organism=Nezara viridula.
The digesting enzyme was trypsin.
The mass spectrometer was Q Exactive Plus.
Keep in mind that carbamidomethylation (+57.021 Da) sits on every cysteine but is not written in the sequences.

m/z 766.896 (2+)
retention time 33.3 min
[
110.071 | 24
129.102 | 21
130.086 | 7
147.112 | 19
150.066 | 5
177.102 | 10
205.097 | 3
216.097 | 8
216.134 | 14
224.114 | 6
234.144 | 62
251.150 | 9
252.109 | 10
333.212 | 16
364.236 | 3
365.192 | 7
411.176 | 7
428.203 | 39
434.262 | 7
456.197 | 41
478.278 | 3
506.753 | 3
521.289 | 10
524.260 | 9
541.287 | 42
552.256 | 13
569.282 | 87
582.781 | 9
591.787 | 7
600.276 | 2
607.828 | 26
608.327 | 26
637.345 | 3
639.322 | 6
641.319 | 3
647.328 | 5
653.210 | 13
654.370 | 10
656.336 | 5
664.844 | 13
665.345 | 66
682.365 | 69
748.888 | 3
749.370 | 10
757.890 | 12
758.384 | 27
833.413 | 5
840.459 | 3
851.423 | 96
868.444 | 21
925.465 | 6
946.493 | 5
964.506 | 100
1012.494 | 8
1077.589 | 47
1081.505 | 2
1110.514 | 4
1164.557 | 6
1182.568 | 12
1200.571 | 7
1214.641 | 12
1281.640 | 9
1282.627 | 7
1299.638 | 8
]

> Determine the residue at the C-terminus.
K = lysine.

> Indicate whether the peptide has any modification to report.
Negative.

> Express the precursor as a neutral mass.
Subtract 1.00728 from the m/z and multiply the result by 2: 1531.777 Da.

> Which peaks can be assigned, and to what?
147.112: y1; 234.144: y2; 333.212: y3; 434.262: y4; 521.289: y5; 608.327: y6; 665.345: y7; 851.423: y8; 964.506: y9; 1077.589: y10; 1214.641: y11; 607.828: y11 2+; 664.844: y12 2+; 205.097: b2; 456.197: b4; 569.282: b5; 682.365: b6; 868.444: b7; 925.465: b8; 1012.494: b9; 506.753: b9 2+; 1200.571: b11; 1299.638: b12; 129.102: y1-H2O; 130.086: y1-NH3; 216.134: y2-H2O; 647.328: y7-H2O; 833.413: y8-H2O; 946.493: y9-H2O; 656.336: y12-NH3 2+; 552.256: b5-NH3; 1182.568: b11-H2O; 591.787: b11-H2O 2+; 1281.640: b12-H2O; 1282.627: b12-NH3; 641.319: b12-H2O 2+; 177.102: a2; 428.203: a4; 541.287: a5; 654.370: a6; 757.890: parent-H2O 2+; 758.384: parent-NH3 2+; 224.114: NH-CO internal; 251.150: HL internal; 252.109: NH internal; 365.192: NHL internal; 478.278: NHLI internal; 110.071: immonium H

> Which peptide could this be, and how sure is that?
#1 GFNHLIWGSSTVSK [very high, 99%]

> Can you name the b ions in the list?
b2, b4, b5, b6, b7, b8, b9, b11 and b12.

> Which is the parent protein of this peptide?
Uncharacterized protein (NEZAVI_LOCUS15232, A0A9P0HT63), residues 217 to 230.

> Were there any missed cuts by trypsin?
No site was missed.

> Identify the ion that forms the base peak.
m/z 964.506 is labelled y9, which refers to the last 9 residues (IWGSSTVSK), charge 1+.